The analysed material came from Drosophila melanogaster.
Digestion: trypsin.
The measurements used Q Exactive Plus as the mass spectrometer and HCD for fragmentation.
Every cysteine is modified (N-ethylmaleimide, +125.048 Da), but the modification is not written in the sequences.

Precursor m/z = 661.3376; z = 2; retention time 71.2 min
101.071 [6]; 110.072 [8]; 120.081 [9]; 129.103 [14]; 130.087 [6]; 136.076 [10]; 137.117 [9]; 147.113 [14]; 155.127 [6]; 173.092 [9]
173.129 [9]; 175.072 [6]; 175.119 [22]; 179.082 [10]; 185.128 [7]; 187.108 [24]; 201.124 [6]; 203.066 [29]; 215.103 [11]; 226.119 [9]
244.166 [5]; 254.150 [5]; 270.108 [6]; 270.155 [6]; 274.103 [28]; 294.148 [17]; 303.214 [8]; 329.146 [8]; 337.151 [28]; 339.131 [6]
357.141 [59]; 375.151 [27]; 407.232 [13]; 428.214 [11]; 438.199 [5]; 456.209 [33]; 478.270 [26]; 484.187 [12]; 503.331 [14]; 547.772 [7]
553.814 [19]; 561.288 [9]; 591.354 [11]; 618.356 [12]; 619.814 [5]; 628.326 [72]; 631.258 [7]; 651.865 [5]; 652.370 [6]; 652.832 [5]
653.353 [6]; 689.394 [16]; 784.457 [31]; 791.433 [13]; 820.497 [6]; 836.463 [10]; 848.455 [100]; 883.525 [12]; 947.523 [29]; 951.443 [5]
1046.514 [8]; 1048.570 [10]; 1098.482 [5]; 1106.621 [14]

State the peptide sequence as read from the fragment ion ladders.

For precursor m/z 661.3376 and charge 2+: neutral mass 1320.661 Da.

Here is the y series, read from the C-terminus and starting from water plus a proton (19.018):
y1 147.113: +128.095 = K
y2 294.148: +147.035 = M(+15.99)
y3 407.232: +113.084 = L/I
y4 478.270: +71.038 = A
y5 591.354: +113.084 = L/I
y7 791.433: +200.079 = possibly A + E
y8 848.455: +57.022 = G
y9 947.523: +99.068 = V
y10 1048.570: +101.047 = T
Step from the final y ion to the whole peptide (MH+): 273.10 = possibly S + W

b series | from N-terminus | start H+ (1.007):
b2 203.066: +202.059 = possibly A + M, or D + S
b3 274.103: +71.037 = A
b4 375.151: +101.048 = T

Reading, N- to C-terminus: {202.059}ATVG{200.079}LALM[Oxidation]K (unresolved stretches are given as masses). Leu and Ile weigh the same, so both are written L.

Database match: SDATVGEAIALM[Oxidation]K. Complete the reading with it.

- SD: calculated 202.059, observed 202.059
- EA: calculated 200.080, observed 200.079
Its calculated mass is 1320.660 Da, and the precursor gives 1320.661.

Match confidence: 0.99
Annotation: 129.103: y1-H2O | 130.087: y1-NH3 | 147.113: y1 | 173.092: internal-AT | 173.129: internal-TV-CO | 175.072: a2 | 185.128: internal-AI | 201.124: internal-TV | 203.066: b2 | 274.103: b3 | 294.148: y2 | 357.141: b4-H2O | 375.151: b4 | 407.232: y3 | 456.209: b5-H2O | 478.270: y4 | 591.354: y5 | 784.457: y8-CH4SO | 791.433: y7 | 848.455: y8 | 883.525: y9-CH4SO | 947.523: y9 | 1048.570: y10